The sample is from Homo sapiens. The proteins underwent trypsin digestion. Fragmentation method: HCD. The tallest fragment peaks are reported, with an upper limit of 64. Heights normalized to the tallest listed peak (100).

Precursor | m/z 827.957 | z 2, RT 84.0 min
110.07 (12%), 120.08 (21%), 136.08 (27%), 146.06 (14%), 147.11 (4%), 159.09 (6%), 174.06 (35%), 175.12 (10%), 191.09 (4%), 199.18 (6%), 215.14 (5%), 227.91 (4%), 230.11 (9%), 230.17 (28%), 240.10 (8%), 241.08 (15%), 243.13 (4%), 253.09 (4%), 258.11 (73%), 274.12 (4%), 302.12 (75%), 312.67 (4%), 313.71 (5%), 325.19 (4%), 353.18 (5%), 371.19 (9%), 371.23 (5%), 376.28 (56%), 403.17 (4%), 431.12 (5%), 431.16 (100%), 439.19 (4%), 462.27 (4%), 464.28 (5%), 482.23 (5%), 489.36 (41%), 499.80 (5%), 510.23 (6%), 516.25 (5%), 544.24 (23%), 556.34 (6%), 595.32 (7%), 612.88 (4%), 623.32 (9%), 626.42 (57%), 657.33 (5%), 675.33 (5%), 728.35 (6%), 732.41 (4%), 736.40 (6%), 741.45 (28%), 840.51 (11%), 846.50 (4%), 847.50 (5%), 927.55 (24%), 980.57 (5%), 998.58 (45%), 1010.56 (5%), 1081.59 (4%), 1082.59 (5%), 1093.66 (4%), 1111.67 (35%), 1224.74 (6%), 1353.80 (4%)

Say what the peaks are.
376.28 is y1 | 489.36 is y2 | 626.42 is y3 | 741.45 is y4 | 840.51 is y5 | 927.55 is y6 | 464.28 is y6++ | 998.58 is y7 | 499.80 is y7++ | 1111.67 is y8 | 556.34 is y8++ | 1224.74 is y9 | 612.88 is y9++ | 1353.80 is y10 | 174.06 is b1 | 302.12 is b2 | 431.16 is b3 | 544.24 is b4 | 657.33 is b5 | 980.57 is y7-H2O | 1093.66 is y8-H2O | 146.06 is a1 | 274.12 is a2 | 403.17 is a3 | 516.25 is a4 | 215.14 is internal EI-CO | 230.11 is internal QE-CO | 240.10 is internal QE-H2O | 243.13 is internal EI | 253.09 is internal DH | 258.11 is internal QE | 353.18 is internal QEI-H2O | 371.19 is internal QEI | 371.23 is internal IASV | 439.19 is internal SVDH | 110.07 is imm(H) | 230.17 is tag ion

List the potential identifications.
#1 (+42.01)-MQEIIASVDHIK(+229.16) 99%